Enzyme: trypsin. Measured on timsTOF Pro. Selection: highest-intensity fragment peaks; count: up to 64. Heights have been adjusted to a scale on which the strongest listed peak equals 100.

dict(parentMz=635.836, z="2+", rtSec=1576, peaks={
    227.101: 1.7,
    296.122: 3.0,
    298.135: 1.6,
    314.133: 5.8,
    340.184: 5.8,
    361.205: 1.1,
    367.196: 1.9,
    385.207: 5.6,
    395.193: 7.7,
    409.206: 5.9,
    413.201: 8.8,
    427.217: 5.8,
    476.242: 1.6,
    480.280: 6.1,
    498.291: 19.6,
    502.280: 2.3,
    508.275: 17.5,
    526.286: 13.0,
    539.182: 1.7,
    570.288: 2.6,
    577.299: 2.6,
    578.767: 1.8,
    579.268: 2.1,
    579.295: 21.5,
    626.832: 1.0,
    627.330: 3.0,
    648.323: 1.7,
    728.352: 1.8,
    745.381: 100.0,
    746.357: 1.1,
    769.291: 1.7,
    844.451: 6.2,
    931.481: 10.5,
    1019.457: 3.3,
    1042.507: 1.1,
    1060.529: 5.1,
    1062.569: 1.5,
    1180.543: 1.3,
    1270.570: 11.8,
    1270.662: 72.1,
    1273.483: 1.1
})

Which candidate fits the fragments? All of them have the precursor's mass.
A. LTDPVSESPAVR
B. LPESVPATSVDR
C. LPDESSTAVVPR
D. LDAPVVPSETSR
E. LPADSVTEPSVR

B, that is, LPESVPATSVDR. Matched b and y ions by option: 5 for A, 11 for B, 2 for C, 2 for D and 2 for E.

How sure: 0.99
Interpreted peaks:
476.242: y4
577.299: y5
648.323: y6
745.381: y7
844.451: y8
931.481: y9
1060.529: y10
579.295: y11(2+)
340.184: b3
427.217: b4
526.286: b5
728.352: y7-NH3
1042.507: y10-H2O
570.288: y11-H2O(2+)
409.206: b4-H2O
508.275: b5-H2O
498.291: a5
626.832: p-H2O(2+)
627.330: p-NH3(2+)
1270.662: p
227.101: internal PE
296.122: internal PES-H2O
314.133: internal PES
413.201: internal PESV